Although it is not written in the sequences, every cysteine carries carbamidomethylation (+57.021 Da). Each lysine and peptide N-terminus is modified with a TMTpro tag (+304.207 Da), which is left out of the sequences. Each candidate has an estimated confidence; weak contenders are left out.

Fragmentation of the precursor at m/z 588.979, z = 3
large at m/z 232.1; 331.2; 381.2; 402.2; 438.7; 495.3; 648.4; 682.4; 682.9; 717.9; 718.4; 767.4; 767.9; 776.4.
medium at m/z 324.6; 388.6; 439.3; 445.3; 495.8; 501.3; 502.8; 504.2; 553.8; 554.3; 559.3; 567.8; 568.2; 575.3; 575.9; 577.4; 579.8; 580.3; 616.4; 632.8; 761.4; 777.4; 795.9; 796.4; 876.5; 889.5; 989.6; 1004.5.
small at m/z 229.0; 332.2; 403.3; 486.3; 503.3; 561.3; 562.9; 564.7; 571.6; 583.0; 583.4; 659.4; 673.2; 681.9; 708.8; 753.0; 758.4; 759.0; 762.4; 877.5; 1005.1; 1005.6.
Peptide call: GGSAAIDLCDVAVGR
Est. probability: 99%
Monoisotopic mass: 1763.9161 Da
Intensity explained: 67%
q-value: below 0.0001
Protein match: Inositol-1-monophosphatase (KY5_5989, A0A291QHL1)
Residues: 202-216
Identified fragments: y2 (232.1), y3 (331.2), b6++ (381.2), y4 (402.2), y4 M+1 (403.3), b7++ (438.7), y8++ (445.3), b8-H2O++ (486.3), b8++ (495.3), y5 (501.3), y9++ (502.8), b9++ (575.3), b4 (577.4), y6 (616.4), b10++ (632.8), b5 (648.4), b11++ (682.4), b12++ (717.9), b6 (761.4), b6 M+1 (762.4), b13++ (767.4), y7 (776.4), y7 M+1 (777.4), b7 (876.5), b7 M+1 (877.5), y8 (889.5), b8 (989.6), y9 (1004.5)

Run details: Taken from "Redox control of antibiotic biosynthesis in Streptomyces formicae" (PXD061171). Sample species: Streptomyces formicae. The proteins had been digested by trypsin. Acquired on Orbitrap Eclipse with CID. The fragment scans are low resolution (about ±0.5 m/z).